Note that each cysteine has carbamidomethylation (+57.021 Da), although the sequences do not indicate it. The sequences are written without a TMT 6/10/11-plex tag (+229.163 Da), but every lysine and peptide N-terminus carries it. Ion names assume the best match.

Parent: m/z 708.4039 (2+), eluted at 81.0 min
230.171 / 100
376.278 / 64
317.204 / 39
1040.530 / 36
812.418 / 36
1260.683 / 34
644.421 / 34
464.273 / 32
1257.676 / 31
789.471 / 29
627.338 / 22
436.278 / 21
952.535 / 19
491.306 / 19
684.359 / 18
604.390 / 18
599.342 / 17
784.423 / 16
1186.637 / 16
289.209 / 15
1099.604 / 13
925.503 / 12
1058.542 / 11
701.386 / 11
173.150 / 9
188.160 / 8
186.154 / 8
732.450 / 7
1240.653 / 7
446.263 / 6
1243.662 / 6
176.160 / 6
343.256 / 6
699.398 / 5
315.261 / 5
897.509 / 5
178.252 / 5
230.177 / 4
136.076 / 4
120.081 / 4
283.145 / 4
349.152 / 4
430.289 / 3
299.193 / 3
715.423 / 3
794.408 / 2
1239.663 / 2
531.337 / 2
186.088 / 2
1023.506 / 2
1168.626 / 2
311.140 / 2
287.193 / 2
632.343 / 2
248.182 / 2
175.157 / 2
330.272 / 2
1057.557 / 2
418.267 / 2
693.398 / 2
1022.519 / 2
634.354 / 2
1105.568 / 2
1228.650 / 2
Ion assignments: 376.278 (y(1)); 491.306 (y(2)); 604.390 (y(3)); 732.450 (y(4)); 789.471 (y(5)); 952.535 (y(6)); 1099.604 (y(7)); 317.204 (b(1)); 464.273 (b(2)); 627.338 (b(3)); 684.359 (b(4)); 812.418 (b(5)); 925.503 (b(6)); 1040.530 (b(7)); 715.423 (y(4)-NH3); 446.263 (b(2)-H2O); 794.408 (b(5)-H2O); 1022.519 (b(7)-H2O); 1023.506 (b(7)-NH3); 289.209 (a(1)); 436.278 (a(2)); 599.342 (a(3)); 784.423 (a(5)); 897.509 (a(6)); 699.398 (precursor-H2O++); 186.088 (int GQ); 283.145 (int FY-CO); 311.140 (int FY); 349.152 (int YGQ); 120.081 (immonium F); 136.076 (immonium Y); 230.171 (tag ion)
Matches:
* SFYGQLDK | 0.99
Modified residues: only the fixed ones
Calculated mass: 1414.7862 Da
Precursor error: +5.0 ppm
Intensity explained: 71%
Bond coverage: 7 of 7
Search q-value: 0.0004
Protein match: Methyl-accepting chemotaxis sensory transducer (Dhaf_3136, B8G098)
Protein positions: 619-626
Measured neutral mass: 1414.793 Da

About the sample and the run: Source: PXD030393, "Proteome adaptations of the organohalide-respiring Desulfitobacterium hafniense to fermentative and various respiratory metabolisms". Species of origin: Desulfitobacterium hafniense DCB-2. Experimental condition: strain: DCB-2; material: cells; extract: OFF-Gel peptide fraction; fraction: 06. Proteolysis: trypsin. For these measurements the instrument was Orbitrap Fusion Lumos and fragmentation was done by HCD.